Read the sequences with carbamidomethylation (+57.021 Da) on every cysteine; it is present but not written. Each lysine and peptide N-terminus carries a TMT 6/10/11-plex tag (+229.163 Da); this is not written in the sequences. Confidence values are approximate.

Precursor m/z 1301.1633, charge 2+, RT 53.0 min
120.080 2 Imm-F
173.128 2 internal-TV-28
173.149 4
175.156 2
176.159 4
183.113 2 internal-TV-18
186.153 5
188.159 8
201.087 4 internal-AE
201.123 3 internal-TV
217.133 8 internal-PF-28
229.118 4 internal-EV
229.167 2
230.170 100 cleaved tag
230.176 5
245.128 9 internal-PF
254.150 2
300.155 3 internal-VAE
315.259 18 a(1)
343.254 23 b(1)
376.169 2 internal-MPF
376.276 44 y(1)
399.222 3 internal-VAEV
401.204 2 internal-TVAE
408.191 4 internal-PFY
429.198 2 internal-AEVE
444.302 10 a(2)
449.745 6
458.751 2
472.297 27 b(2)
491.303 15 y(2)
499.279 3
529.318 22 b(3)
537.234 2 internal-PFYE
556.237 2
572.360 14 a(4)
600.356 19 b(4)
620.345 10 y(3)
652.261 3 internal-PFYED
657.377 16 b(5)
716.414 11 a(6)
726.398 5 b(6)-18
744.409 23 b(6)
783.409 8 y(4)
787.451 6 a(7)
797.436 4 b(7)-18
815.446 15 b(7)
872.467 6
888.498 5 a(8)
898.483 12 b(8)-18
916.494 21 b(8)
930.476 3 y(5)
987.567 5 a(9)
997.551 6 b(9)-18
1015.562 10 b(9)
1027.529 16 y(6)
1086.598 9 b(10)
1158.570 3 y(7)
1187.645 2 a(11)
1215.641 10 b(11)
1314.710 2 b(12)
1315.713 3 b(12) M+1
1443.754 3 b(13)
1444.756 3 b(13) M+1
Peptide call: LEGAGSATVAEVEMPFYEDK 99%
Mods: only the fixed ones | Calculated mass: 2600.3086 Da | Mass error: +1.3 ppm | Intensity explained: 92% | Bond coverage: 19 of 19 | Protein's organism: Rattus norvegicus | Measured neutral mass: 2600.312 Da

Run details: organism=Rattus norvegicus. The protease here was trypsin. For these measurements the instrument was Orbitrap Fusion and fragmentation was done by HCD.